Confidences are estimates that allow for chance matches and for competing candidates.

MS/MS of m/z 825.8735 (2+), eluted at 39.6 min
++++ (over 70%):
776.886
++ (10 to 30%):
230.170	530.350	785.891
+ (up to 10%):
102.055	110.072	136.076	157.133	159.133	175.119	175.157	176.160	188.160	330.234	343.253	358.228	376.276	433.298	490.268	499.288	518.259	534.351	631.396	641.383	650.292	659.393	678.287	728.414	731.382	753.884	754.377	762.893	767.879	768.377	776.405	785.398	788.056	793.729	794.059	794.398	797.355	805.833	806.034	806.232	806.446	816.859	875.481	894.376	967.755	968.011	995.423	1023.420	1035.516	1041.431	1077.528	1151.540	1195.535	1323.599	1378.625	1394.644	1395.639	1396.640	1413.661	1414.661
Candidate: (+229.16)-QC(+57.02)C(+57.02)FS(+79.97)EPGK(+229.16)
Reliability: 99%
Modifications: a TMT 6/10/11-plex tag on the N-terminus, carbamidomethylation on C2, carbamidomethylation on C3, phosphorylation on S5 and a TMT 6/10/11-plex tag on K9; Calculated monoisotopic mass: 1649.7349 Da; Backbone bonds with an ion: 7 of 8; From protein: Protein Shroom1 (Shroom1, Q5SX79); Protein positions: 220-228; Observed mass: 1649.732 Da; Order not shown by the fragments: F4-S5
What each peak is:
p-H3PO4²⁺: 776.886
tag ion: 230.170
y3: 530.350
b1: 358.228
b6-H3PO4: 1023.420
y1: 376.276
b5-H3PO4: 894.376
y4: 659.393
y5-H3PO4: 728.414
y8-H3PO4: 1195.535
b2: 518.259
a1: 330.234
b3: 678.287
y2: 433.298
y6-H3PO4: 875.481
y4-H2O: 641.383
a3: 650.292
y7-H3PO4: 1035.516
Imm-E: 102.055
a2: 490.268

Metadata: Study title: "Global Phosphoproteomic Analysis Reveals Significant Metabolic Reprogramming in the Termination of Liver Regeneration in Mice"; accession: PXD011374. Source organism: Mus musculus. Liver lysed in 8 M urea, reduced, alkylated and trypsin-digested. Peptides TMT-labelled and pooled, fractionated by high-pH reverse-phase HPLC into 12 fractions, IMAC phosphopeptide enrichment, then LC-MS/MS on a Q Exactive Plus. The proteins were cleaved with trypsin. Instrument and fragmentation method: Q Exactive Plus, HCD.